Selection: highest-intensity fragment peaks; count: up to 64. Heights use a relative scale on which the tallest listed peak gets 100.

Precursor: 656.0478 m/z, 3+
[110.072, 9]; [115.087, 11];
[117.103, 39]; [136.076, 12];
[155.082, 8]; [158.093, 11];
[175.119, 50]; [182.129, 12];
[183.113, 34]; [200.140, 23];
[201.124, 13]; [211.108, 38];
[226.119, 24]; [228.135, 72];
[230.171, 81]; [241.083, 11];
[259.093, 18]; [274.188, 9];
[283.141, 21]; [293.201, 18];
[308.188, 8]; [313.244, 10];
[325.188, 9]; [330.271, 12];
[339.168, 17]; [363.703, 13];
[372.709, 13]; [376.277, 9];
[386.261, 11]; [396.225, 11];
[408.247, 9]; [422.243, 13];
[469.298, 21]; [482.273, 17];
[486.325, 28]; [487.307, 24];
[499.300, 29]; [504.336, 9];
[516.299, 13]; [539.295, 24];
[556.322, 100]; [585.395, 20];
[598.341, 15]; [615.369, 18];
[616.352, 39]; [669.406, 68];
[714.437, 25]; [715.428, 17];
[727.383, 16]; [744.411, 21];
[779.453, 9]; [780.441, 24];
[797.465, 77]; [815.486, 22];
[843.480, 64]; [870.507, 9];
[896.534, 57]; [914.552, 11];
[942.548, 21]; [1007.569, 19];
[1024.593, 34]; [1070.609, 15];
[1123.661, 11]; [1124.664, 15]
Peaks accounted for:
155.082 int. GP
158.093 y1-NH3
175.119 y1
200.140 a2
211.108 b2-NH3
226.119 int. PQ
228.135 b2
230.171 whole tag
241.083 int. EE-H2O
259.093 int. EE
274.188 y2
283.141 int. GPQ
293.201 b3(2+)
325.188 int. PQV
396.225 int. QLGP
422.243 b5(2+)
469.298 int. K(tmt)E-H2O
482.273 y4-NH3
486.325 int. QK(tmt)
487.307 int. K(tmt)E
499.300 y4
539.295 y5-NH3
556.322 y5
585.395 b3
598.341 int. K(tmt)EE-H2O
615.369 int. QK(tmt)E
616.352 int. K(tmt)EE
669.406 y6
714.437 b4
744.411 int. QK(tmt)EE
780.441 y7-NH3
797.465 y7
815.486 a5
843.480 b5
896.534 y8
914.552 a6
942.548 b6
1007.569 y9-NH3
1024.593 y9
1070.609 b7
1123.661 y10
1124.664 y10 isotope
ID: VQK(tmt)EEVQVQLGPQVR - 0.99
Elemental formula: C83[13C]4H149N24[15N]O26; Calculated mass: 1965.1210 Da; Intensity explained: 80%; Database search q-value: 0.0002; Protein: Small ribosomal subunit protein uS11A (RpS14a, C0HKA0); Residues: 8-22; Protein's organism: Drosophila melanogaster; Measured neutral mass: 1965.122 Da; Residues the ladder does not order: V1-Q2, P12-Q13

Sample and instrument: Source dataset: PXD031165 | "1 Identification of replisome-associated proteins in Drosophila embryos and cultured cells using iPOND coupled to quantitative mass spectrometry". Taxonomy: Drosophila melanogaster. The sample: extract: iPOND streptavidin pull-down of EdU-labelled nascent chromatin; multiplexed conditions: EdU pulse and thymidine chase replicates. Protease: trypsin. Fragmentation was done with HCD.